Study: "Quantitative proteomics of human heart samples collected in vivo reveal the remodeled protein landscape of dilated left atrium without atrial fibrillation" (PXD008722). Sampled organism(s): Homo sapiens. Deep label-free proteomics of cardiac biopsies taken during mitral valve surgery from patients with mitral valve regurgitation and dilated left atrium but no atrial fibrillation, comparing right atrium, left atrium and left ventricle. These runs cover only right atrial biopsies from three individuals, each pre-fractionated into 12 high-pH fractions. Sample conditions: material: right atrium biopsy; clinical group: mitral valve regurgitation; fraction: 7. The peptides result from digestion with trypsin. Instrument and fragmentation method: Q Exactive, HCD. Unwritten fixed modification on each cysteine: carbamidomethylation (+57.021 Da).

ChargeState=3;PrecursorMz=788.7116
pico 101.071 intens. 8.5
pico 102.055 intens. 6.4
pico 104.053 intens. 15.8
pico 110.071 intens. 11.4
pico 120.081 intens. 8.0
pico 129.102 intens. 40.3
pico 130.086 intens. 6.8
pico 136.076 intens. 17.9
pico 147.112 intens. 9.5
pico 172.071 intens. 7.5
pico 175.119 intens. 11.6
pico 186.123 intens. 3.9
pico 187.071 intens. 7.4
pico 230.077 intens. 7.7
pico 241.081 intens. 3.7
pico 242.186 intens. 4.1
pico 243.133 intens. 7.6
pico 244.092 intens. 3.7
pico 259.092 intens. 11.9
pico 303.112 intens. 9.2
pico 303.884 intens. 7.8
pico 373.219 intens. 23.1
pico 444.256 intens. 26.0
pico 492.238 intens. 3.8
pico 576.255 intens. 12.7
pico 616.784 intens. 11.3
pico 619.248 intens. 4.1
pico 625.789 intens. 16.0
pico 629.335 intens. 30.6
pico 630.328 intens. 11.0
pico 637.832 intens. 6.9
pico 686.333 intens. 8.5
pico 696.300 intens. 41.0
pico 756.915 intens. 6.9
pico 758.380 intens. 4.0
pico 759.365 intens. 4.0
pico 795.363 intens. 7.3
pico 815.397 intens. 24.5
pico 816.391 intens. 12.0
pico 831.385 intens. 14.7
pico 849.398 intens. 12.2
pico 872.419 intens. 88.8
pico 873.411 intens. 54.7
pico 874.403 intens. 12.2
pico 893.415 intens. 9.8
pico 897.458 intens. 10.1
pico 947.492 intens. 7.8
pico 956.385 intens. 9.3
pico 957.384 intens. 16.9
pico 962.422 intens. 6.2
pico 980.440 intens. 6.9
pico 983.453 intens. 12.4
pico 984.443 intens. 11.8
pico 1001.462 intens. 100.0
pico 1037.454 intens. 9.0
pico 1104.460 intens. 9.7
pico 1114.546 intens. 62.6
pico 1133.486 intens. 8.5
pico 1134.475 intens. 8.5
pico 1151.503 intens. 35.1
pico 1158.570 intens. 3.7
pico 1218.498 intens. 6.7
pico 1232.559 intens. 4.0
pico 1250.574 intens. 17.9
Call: EEVKEAYMGNVLQ(deam)GGEGQAPTR
Confidence in the match: 98%
PTMs: deamidation on Q13
Chemical formula: C99H158N28O37S
Calculated monoisotopic mass: 2363.1063 Da
Intensity explained: 67%
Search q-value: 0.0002
Source protein: Acetyl-CoA acetyltransferase, mitochondrial (ACAT1, P24752)
Protein's organism: Homo sapiens
Neutral mass: 2363.113 Da
Peak identities: Imm-Q (101.071) | a1 (102.055) | Imm-M (104.053) | Imm-Y (136.076) | GN internal (172.071) | y1 (175.119) | Q(deam)G internal (187.071) | b2-H2O (241.081) | LQ(deam) internal (243.133) | Q(deam)GG internal (244.092) | b2 (259.092) | MGN internal (303.112) | y3 (373.219) | y4 (444.256) | b10^2 (576.255) | b11-H2O^2 (616.784) | b11^2 (625.789) | y6 (629.335) | b6 (686.333) | y7 (758.380) | b15-NH3^2 (795.363) | y8 (815.397) | b7-H2O (831.385) | b7 (849.398) | y9 (872.419) | b8-H2O (962.422) | b8 (980.440) | y10-H2O (983.453) | y10-NH3 (984.443) | y10 (1001.462) | b9 (1037.454) | y11 (1114.546) | b10-H2O (1133.486) | b10-NH3 (1134.475) | b10 (1151.503) | b11-H2O (1232.559) | b11 (1250.574)